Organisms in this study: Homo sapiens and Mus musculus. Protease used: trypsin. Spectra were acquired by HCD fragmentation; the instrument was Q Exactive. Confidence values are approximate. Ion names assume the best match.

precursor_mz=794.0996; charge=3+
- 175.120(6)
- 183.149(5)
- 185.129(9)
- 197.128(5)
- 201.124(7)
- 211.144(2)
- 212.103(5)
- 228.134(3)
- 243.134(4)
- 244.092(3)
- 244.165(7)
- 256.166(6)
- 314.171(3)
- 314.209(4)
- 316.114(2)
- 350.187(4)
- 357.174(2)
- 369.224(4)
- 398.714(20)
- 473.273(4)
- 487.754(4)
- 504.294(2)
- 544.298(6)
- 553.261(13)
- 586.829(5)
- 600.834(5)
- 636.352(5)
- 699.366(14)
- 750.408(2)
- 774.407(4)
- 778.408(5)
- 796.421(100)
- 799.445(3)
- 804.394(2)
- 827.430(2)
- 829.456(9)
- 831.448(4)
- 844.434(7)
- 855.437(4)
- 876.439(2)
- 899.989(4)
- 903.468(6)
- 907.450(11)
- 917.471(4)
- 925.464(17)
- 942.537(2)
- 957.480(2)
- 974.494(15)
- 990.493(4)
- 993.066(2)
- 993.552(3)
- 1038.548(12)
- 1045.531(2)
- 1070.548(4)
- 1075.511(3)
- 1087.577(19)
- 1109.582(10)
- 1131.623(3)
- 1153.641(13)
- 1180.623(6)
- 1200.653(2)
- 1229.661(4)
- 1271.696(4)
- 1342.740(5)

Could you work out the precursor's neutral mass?
Neutral mass = 3 × (m/z − 1.00728) = 2379.277 Da.

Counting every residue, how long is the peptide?
Residues: 22.

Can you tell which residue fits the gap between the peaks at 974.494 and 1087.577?
A gap of 113.083 fits leucine or isoleucine (L/I), residue mass 113.084.

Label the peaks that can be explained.
- 244.17: y2
- 473.27: y4
- 699.37: y6
- 350.19: y6++
- 796.42: y7
- 398.71: y7++
- 925.46: y8
- 1038.55: y9
- 1109.58: y10
- 1180.62: y11
- 774.41: b7
- 903.47: b8
- 974.49: b9
- 487.75: b9++
- 1087.58: b10
- 544.30: b10++
- 1200.65: b11
- 600.83: b11++
- 1271.70: b12
- 636.35: b12++
- 1342.74: b13
- 228.13: y4-H2O++
- 778.41: y7-H2O
- 907.45: y8-H2O
- 1070.55: b10-NH3
- 185.13: int AI
- 243.13: int LE
- 256.17: int LAA
- 314.17: int EAI
- 316.11: int DEA
- 553.26: int PPETQ

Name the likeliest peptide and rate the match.
GLKNVFDEAILAALEPPETQPK (99%)

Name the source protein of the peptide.
Isoform 1 of Cell division control protein 42 homolog (CDC42, P60953-1, Homo sapiens), residues 164 to 185.